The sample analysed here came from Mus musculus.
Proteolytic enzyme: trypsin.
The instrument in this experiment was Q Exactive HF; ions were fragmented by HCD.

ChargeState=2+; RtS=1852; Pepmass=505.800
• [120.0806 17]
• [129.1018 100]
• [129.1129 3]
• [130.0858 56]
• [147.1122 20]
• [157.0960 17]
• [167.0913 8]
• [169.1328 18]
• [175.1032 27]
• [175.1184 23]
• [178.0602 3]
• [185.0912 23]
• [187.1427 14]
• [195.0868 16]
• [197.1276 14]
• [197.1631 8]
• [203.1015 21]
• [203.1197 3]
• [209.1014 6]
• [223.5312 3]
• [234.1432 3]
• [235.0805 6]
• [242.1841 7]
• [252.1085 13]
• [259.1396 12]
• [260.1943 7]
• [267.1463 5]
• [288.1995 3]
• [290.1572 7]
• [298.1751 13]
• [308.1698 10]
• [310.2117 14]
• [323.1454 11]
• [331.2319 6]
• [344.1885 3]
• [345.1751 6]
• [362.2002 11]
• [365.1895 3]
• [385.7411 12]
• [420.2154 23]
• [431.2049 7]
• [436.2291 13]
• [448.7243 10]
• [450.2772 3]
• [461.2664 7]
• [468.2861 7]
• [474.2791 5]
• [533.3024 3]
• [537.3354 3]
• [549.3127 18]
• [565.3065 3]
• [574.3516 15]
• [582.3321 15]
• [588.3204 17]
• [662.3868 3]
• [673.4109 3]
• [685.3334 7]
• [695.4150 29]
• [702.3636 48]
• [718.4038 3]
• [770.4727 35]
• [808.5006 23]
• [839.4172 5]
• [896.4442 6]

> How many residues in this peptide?
Its length is 9 residues.

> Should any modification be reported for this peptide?
No, none.

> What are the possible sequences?
1. TTLLNHALK | high, 99%

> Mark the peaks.
129.1018 y1-H2O, 130.0858 y1-NH3, 147.1122 y1, 185.0912 b2-H2O, 203.1015 b2, 242.1841 y2-H2O, 260.1943 y2, 298.1751 b3-H2O, 323.1454 int(NHA), 331.2319 y3, 365.1895 int(LNH), 436.2291 int(LNHA), 450.2772 y4-H2O, 468.2861 y4, 565.3065 y5-NH3, 582.3321 y5, 695.4150 y6, 808.5006 y7
Apparently also in the isolation window: LGHNNWLR, charge 2, m/z 505.27; its peaks: 175.1184 y1, 288.1995 y2, 308.1698 b3, 474.2791 y3, 588.3204 y4, 702.3636 y5, 839.4172 y6, 896.4442 y7